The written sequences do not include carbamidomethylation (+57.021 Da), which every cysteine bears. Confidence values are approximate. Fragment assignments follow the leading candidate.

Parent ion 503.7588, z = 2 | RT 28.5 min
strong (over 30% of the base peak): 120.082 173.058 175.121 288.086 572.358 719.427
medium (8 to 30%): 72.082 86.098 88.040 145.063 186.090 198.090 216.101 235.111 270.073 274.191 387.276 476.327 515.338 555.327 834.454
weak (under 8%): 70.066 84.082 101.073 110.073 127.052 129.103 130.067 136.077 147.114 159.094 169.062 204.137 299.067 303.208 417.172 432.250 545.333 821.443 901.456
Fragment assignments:
y1 +R	175.121
y2 +V	274.191
y3 +I	387.276
y4 +Q	515.338
y5 +G	572.358
y6 +F	719.427
y7 +D	834.454
b2 +DG	173.058
b3 +D	288.086
y5-NH3	555.327
b3-H2O	270.073
a1	88.040
a2	145.063
internal GQ	186.090
Imm-V	72.082
Imm-L/I	86.098
Imm-Q	101.073
Imm-F	120.082
Peptide call: DGDFGQIVR
Confidence: very high, 99%
Could also be: n/a
PTMs: none
Chemical formula: C43H67N13O15
Calculated monoisotopic mass: 1005.4880 Da
Bonds covered: 7 of 8
Protein: Elongation factor G, mitochondrial (GFM1, Q96RP9)

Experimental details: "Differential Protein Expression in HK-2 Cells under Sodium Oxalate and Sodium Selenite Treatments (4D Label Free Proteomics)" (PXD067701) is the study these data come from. The sample was obtained from Homo sapiens. Conditions of this sample: strain: HK-2; material: cells. Proteins were cut into peptides with trypsin. Fragmentation was carried out by HCD, with Q Exactive as the instrument.